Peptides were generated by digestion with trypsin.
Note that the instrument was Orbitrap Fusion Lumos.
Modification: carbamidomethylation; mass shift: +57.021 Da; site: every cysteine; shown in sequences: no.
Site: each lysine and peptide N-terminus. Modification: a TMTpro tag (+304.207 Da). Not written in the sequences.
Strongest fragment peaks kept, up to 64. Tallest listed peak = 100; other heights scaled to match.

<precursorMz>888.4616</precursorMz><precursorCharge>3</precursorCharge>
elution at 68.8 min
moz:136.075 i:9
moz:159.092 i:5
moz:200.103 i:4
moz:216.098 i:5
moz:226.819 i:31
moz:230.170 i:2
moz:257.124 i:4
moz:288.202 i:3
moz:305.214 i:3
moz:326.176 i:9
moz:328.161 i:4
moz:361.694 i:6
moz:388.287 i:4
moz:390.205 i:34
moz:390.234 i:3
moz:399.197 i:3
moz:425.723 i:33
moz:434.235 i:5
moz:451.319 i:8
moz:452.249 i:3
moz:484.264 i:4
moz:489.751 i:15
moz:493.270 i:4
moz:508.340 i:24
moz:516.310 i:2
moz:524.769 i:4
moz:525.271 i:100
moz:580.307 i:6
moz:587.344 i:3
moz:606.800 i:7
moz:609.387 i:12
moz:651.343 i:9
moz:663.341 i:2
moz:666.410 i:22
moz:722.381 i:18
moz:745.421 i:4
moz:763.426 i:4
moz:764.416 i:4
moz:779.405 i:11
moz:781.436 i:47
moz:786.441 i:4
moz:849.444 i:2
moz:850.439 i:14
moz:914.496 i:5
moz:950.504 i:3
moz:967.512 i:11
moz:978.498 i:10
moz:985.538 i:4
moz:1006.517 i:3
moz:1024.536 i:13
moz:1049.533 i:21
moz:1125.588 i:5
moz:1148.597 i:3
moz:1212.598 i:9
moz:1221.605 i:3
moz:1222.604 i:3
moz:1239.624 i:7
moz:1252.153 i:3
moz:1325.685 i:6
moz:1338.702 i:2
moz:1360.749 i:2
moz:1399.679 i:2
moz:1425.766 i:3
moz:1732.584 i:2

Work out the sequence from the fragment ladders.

The precursor is at m/z 888.4616, its charge is 3+, and its neutral mass is 2662.363 Da.

y series, C-terminal residue first, counted from water plus a proton (19.018):
y1 451.319: +432.301 = K(+304.21)
y2 508.340: +57.021 = G
y3 609.387: +101.047 = T
y4 666.410: +57.023 = G
y5 781.436: +115.026 = a gap consistent with D
y6 967.512: +186.076 = W
y7 1024.536: +57.024 = G
y8 1125.588: +101.052 = T
y9 1239.624: +114.036 = N
y10 1338.702: +99.078 = V
Difference between MH+ and the last y ion: 1324.67 = a gap that this step does not resolve

Starting from a proton (1.007), the b series reads from the N-terminus:
b1 452.249: +451.242 = M(+15.99) with the terminal +304.21
b2 580.307: +128.058 = Q
b3 651.343: +71.036 = A
b4 722.381: +71.038 = A
b5 779.405: +57.024 = G
b6 850.439: +71.034 = A
b7 978.498: +128.059 = Q
b8 1049.533: +71.035 = A
b9 1212.598: +163.065 = Y
b10 1325.685: +113.087 = L/I

These singly charged ions give only part of the sequence: M(ox)QAAGAQAYLVNTGW[gap 115.026]GTGK. L stands for leucine or isoleucine, which have the same mass.

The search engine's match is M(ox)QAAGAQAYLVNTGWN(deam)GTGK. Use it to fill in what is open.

115.026 = N(deam) (calculated 115.027)
The whole peptide comes to 2662.367 Da, against 2662.363 measured.

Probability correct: 99%
What each peak is: 451.32 -> y1 | 508.34 -> y2 | 609.39 -> y3 | 666.41 -> y4 | 781.44 -> y5 | 967.51 -> y6 | 484.26 -> y6^2 | 1024.54 -> y7 | 1125.59 -> y8 | 1239.62 -> y9 | 1338.70 -> y10 | 452.25 -> b1 | 580.31 -> b2 | 651.34 -> b3 | 722.38 -> b4 | 779.41 -> b5 | 850.44 -> b6 | 978.50 -> b7 | 1049.53 -> b8 | 1212.60 -> b9 | 1325.69 -> b10 | 763.43 -> y5-H2O | 764.42 -> y5-NH3 | 1006.52 -> y7-H2O | 1222.60 -> y9-NH3 | 516.31 -> b2-CH4SO | 587.34 -> b3-CH4SO | 786.44 -> b6-CH4SO | 914.50 -> b7-CH4SO | 985.54 -> b8-CH4SO | 1148.60 -> b9-CH4SO | 1360.75 -> b11-CH4SO | 950.50 -> a7 | 200.10 -> int QA | 216.10 -> int NT | 257.12 -> int GAQ | 328.16 -> int QAAG | 136.08 -> Y immonium | 159.09 -> W immonium | 305.21 -> tag ion